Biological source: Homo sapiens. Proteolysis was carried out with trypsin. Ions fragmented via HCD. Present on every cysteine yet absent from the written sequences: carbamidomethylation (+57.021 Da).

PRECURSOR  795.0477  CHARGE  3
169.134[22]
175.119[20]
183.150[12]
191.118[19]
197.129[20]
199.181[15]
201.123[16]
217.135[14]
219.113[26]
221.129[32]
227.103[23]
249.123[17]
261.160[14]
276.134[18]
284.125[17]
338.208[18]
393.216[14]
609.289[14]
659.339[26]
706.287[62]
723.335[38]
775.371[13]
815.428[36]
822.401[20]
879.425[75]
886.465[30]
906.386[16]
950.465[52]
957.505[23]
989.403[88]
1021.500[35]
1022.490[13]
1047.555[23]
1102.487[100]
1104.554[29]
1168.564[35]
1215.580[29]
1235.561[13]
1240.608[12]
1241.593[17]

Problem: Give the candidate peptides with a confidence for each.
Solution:
* PVCSFDPEGLIFAAGVNSEM(+15.99)VK 0.99

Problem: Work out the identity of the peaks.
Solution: a(2) = 169.13, internal FA-28 = 191.12, b(2) = 197.13, internal FA = 219.11, internal PE = 227.10, internal IF = 261.16, internal PEG = 284.13, y(3) = 393.22, y(5) = 609.29, y(6)-64 = 659.34, b(6) = 706.29, y(6) = 723.34, y(8)-64 = 815.43, y(7) = 822.40, y(8) = 879.43, y(9)-64 = 886.47, y(9) = 950.47, y(10)-64 = 957.51, b(9) = 989.40, y(10) = 1021.50, b(10) = 1102.49, y(11) = 1168.56, b(11) = 1215.58

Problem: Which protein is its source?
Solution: WD repeat-containing protein 82 (WDR82, Q6UXN9), residues 151 to 172.

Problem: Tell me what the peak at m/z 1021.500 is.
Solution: Peak at m/z 1021.500, assigned y(10): the last 10 residues (AAGVNSEMVK), charge 1+.